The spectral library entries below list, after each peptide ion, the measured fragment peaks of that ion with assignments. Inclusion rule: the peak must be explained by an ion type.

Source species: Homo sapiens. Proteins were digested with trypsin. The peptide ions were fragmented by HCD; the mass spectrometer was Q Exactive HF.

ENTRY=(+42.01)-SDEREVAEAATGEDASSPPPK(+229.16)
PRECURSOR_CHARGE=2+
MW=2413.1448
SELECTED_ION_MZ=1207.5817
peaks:
159.076,0.061 <int(TG)>;
187.071,0.053 <int(GE)>;
195.113,0.046 <int(PP)>;
227.066,0.035 <b(2)-18>;
230.170,0.488 <intact tag>;
245.077,0.130 <b(2)>;
302.098,0.053 <int(GED)>;
374.119,0.037 <b(3)>;
376.276,0.671 <y(1)>;
403.145,0.061 <int(TGED)>;
473.328,0.798 <y(2)>;
513.195,0.040 <b(4)-17>;
530.221,0.103 <b(4)>;
552.370,0.082 <y(3)-18>;
570.381,0.923 <y(3)>;
631.268,0.051 <a(5)>;
642.236,0.243 <b(5)-17>;
659.262,0.072 <b(5)>;
667.434,1.000 <y(4)>;
730.336,0.052 <a(6)>;
741.304,0.091 <b(6)-17>;
754.465,0.107 <y(5)>;
758.331,0.088 <b(6)>;
812.343,0.044 <b(7)-17>;
829.368,0.108 <b(7)>;
912.535,0.066 <y(7)>;
930.416,0.089 <a(8)>;
958.410,0.260 <b(8)>;
1029.448,0.114 <b(9)>;
1072.488,0.039 <a(10)>;
1085.546,0.039 <y(19)^2>;
1086.045,0.077 <y(19)^2+i>;
1100.485,0.114 <b(10)>;
1201.530,0.065 <b(11)>;
1240.543,0.034 <b(12)-18>;
1258.553,0.127 <b(12)>;
1387.597,0.039 <b(13)>;
1484.612,0.039 <b(14)-18>;
1502.624,0.266 <b(14)>;
1719.729,0.122 <a(17)>;
1747.727,0.059 <b(17)>
Certainty: confident, 99%

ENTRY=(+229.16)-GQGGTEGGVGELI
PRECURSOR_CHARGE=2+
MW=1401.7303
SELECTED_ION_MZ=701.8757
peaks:
132.102,0.065 <y(1)>;
141.066,0.039 <int(GT-18)>;
157.097,0.050 <int(GV)>;
159.076,0.057 <int(GT)>;
187.071,0.231 <int(EG)>;
215.139,0.052 <int(EL-28)>;
230.170,0.155 <intact tag>;
243.134,0.048 <int(EL)>;
244.093,0.048 <int(EGG)>;
245.186,0.122 <y(2)>;
286.140,0.030 <int(VGE)>;
287.190,0.034 <b(1)>;
300.155,0.039 <int(GEL)>;
415.251,0.077 <b(2)>;
472.274,0.054 <b(3)>;
529.295,0.128 <b(4)>;
602.349,0.073 <a(5)>;
612.333,0.084 <b(5)-18>;
630.344,0.161 <b(5)>;
731.390,0.098 <a(6)>;
741.375,0.033 <b(6)-18>;
759.385,0.213 <b(6)>;
816.407,0.214 <b(7)>;
845.434,0.114 <a(8)>;
855.418,0.117 <b(8)-18>;
873.428,1.000 <b(8)>;
944.503,0.167 <a(9)>;
972.498,0.140 <b(9)>;
1029.519,0.152 <b(10)>;
1130.567,0.076 <a(11)>;
1158.560,0.122 <b(11)>
Certainty: confident, 99%